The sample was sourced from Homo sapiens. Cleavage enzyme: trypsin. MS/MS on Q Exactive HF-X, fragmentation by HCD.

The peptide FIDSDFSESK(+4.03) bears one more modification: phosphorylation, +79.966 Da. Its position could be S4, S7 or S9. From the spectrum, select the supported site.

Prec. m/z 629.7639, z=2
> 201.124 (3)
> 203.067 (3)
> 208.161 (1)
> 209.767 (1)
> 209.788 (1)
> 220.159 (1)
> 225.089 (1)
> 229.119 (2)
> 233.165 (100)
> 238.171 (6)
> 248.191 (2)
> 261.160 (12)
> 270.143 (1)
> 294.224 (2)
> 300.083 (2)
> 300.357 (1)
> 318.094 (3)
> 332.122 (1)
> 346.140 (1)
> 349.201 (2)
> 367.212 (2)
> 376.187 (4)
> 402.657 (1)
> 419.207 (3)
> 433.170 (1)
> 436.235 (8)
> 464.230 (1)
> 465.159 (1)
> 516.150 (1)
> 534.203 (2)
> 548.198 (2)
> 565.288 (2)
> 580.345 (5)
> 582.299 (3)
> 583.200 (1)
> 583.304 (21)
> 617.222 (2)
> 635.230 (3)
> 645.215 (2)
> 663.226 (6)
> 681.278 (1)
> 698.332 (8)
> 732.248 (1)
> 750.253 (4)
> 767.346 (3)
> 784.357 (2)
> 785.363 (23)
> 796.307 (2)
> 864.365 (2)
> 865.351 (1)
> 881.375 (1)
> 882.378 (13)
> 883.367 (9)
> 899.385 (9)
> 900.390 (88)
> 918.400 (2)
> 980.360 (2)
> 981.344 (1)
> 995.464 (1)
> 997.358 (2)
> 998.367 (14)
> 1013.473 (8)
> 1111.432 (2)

The modification is on S7: FIDSDFS(+79.97)ESK(+4.03). A fit to y(2) at 238.171 and y(3) at 367.212 is obtained with S7 and not with S9. With the modification on S7 there is a fit to y(4) at 534.203, y(5) at 681.278 and y(6) at 796.307; with it on S4 there is not.

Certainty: 0.98
Assigned peaks: 201.124: int. ID-CO; 203.067: int. DS; 220.159: y(2)-H2O; 229.119: int. ID; 233.165: a(2); 238.171: y(2); 261.160: b(2); 300.083: int. DSD-H2O; 318.094: int. DSD; 349.201: y(3)-H2O; 367.212: y(3); 376.187: b(3); 433.170: y(7)-H2O++; 436.235: y(4)-H3PO4; 465.159: int. DSDF; 534.203: y(4); 583.304: y(5)-H3PO4; 681.278: y(5); 698.332: y(6)-H3PO4; 785.363: y(7)-H3PO4; 796.307: y(6); 900.390: y(8)-H3PO4; 980.360: y(8)-H2O; 981.344: y(8)-NH3; 998.367: y(8); 1013.473: y(9)-H3PO4